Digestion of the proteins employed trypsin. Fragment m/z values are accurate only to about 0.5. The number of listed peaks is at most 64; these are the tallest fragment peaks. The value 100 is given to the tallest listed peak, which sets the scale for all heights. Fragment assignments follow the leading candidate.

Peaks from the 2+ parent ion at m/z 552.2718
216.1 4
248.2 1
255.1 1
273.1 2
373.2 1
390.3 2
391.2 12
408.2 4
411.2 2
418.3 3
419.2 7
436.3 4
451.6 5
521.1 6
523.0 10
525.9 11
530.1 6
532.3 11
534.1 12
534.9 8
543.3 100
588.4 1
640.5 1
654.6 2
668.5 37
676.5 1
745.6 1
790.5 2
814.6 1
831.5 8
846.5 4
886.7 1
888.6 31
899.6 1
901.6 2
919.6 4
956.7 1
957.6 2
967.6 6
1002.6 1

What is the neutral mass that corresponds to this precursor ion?
The expression (m/z − 1.00728) × 2 evaluates to 1102.529 Da.

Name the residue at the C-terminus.
Lysine (K)

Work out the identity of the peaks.
  248.2 y2
  411.2 y3
  668.5 y6
  831.5 y7
  888.6 y8
  216.1 b2
  273.1 b3
  436.3 b4
  957.6 b9
  418.3 b4-H2O
  419.2 b4-NH3
  532.3 b5-NH3
  408.2 a4
  543.3 prec-H2O^2

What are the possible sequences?
TNGYIGSYTK, 0.99

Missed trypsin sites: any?
None were missed.

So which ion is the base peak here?
The signal at m/z 543.3 is annotated prec-H2O^2: the whole peptide after loss of water.

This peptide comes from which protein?
Uncharacterized protein SAV1921 (SAV1921, Q99SW6), residues 2 to 11.